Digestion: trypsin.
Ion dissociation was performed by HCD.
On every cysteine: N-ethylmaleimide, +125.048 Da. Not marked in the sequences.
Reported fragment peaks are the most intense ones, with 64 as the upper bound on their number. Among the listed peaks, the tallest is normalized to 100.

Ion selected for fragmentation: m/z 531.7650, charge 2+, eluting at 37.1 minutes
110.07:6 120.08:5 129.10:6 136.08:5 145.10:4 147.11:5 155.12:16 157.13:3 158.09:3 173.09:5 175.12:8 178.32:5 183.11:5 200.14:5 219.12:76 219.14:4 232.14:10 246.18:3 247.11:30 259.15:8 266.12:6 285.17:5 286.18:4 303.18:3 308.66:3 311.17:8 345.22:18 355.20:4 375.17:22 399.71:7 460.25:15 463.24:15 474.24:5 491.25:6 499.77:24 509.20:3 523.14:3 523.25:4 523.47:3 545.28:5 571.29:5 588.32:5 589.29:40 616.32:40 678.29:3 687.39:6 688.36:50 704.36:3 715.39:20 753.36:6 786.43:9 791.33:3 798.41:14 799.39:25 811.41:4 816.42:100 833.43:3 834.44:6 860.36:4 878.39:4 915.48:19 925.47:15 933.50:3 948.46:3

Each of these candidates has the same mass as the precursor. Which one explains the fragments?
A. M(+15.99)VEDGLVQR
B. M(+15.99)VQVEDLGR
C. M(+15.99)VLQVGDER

Result: B, M(+15.99)VQVEDLGR.

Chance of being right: 0.99
Explained peaks: 158.09 = y1-NH3, 175.12 = y1, 183.11 = b2-CH4SO, 219.12 = a2, 232.14 = y2, 247.11 = b2, 311.17 = b3-CH4SO, 345.22 = y3, 375.17 = b3, 399.71 = y7-H2O²⁺, 460.25 = y4, 474.24 = b4, 499.77 = p-CH4SO²⁺, 523.25 = p-NH3²⁺, 571.29 = y5-H2O, 589.29 = y5, 688.36 = y6, 798.41 = y7-H2O, 799.39 = y7-NH3, 816.42 = y7, 915.48 = y8